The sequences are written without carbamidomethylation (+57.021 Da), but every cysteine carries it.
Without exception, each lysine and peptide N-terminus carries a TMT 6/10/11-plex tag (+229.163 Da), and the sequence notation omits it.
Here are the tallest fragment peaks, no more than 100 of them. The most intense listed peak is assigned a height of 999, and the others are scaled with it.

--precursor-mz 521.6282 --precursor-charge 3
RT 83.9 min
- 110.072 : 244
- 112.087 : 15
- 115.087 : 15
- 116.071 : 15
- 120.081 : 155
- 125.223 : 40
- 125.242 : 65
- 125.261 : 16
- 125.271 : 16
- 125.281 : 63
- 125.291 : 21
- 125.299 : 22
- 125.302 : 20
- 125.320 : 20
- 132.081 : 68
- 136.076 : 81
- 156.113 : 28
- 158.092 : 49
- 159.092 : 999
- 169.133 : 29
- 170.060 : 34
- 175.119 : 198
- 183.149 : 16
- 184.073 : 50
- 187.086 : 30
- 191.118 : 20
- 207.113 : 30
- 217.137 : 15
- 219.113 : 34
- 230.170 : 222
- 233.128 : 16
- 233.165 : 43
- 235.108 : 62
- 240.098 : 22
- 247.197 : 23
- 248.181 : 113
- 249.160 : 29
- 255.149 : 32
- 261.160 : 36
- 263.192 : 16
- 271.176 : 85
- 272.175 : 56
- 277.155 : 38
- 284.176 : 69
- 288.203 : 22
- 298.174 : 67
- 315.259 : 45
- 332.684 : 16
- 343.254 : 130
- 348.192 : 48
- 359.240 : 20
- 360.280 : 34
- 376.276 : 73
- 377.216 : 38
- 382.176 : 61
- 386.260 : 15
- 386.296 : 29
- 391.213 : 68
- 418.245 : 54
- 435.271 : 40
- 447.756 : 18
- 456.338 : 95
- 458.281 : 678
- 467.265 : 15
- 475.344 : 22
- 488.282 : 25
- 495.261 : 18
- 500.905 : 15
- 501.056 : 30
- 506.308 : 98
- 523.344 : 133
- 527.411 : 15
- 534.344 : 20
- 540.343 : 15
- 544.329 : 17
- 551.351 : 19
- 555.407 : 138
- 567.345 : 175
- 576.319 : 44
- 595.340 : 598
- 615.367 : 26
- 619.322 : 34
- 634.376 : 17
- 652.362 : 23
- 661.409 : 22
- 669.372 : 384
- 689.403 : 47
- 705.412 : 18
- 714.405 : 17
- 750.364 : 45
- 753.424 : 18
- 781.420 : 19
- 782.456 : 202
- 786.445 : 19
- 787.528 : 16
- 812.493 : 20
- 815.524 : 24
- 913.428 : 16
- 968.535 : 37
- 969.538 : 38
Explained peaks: imm. H = 110.07; imm. R-NH3 = 112.09; imm. F = 120.08; imm. Y = 136.08; y1-NH3 = 158.09; imm. W = 159.09; y1 = 175.12; internal AF-CO = 191.12; internal YA-CO = 207.11; internal AF = 219.11; intact tag = 230.17; internal FL-CO = 233.17; internal YA = 235.11; internal IY-CO = 249.16; internal FL = 261.16; y2-NH3 = 271.18; internal IY = 277.16; y2 = 288.20; b3²⁺ = 298.17; a1 = 315.26; b1 = 343.25; internal IYA = 348.19; internal YAF = 382.18; b4²⁺ = 391.21; y3-NH3 = 418.25; y3 = 435.27; b5²⁺ = 447.76; b2 = 458.28; internal IYAF = 495.26; y4 = 506.31; a3 = 567.35; b3 = 595.34; y5 = 669.37; a4 = 753.42; b4 = 781.42; y6 = 782.46; y7 = 968.54; y7 M+1 = 969.54
Match: LDHWIYAFLR - high, 99%
Mods: only the fixed ones; Molecular formula: C74[13C]4H112N17[15N]O16; Calculated monoisotopic mass: 1561.8608 Da; Precursor mass error: +1.2 ppm; Bonds covered: 9 of 9; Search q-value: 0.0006; Protein match: Phosphoinositide phospholipase C (LOC115531145, A0A8C5CYU2); Protein's organism: Gadus morhua; Precursor neutral mass: 1561.863 Da; Stretches of unproven order: none

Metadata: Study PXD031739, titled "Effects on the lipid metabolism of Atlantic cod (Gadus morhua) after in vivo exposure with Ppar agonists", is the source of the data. The sample was obtained from Gadus morhua. The sample: material: liver. For digestion, trypsin was used. Instrument = Q Exactive; fragmentation = HCD.